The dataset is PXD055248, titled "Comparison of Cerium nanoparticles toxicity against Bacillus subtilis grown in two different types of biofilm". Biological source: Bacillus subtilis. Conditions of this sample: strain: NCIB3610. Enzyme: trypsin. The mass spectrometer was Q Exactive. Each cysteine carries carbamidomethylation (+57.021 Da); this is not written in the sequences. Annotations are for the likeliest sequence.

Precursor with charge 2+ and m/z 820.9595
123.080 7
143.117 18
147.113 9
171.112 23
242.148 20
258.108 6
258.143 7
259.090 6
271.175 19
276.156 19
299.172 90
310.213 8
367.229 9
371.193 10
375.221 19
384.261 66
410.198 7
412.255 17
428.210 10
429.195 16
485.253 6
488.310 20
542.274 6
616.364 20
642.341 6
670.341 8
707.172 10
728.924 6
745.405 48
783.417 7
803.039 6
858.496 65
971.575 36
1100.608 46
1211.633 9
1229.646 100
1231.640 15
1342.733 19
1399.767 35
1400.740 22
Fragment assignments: y1 +K 147.11 | y2 +E 276.16 | y3 +V 375.22 | y4 +I 488.31 | y5 +Q 616.36 | y6 +E 745.41 | y7 +L 858.50 | y8 +I 971.58 | y9 +E 1100.61 | y10 +E 1229.65 | y11 +I 1342.73 | y12 +G 1399.77 | b3 +AGI 242.15 | b4 +G 299.17 | b5 +I 412.26 | b7 +EE 670.34 | b8 +I 783.42 | y2-H2O 258.14 | y10-H2O 1211.63 | a4 271.18 | a5 384.26 | a7 642.34 | int. GI-CO 143.12 | int. GI 171.11 | int. EQ 258.11 | int. EE 259.09 | int. LEQ 371.19 | int. GIEE 429.20
Match: AGIGIEEILEQIVEK
Confidence: 0.99
Mods: none
Precursor error: +0.7 ppm
Share of listed intensity explained: 87%
Backbone bonds with an ion: 12 of 14
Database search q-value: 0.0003
Organism: Bacillus subtilis
Neutral mass: 1639.904 Da
Stretches of unproven order: A1-I3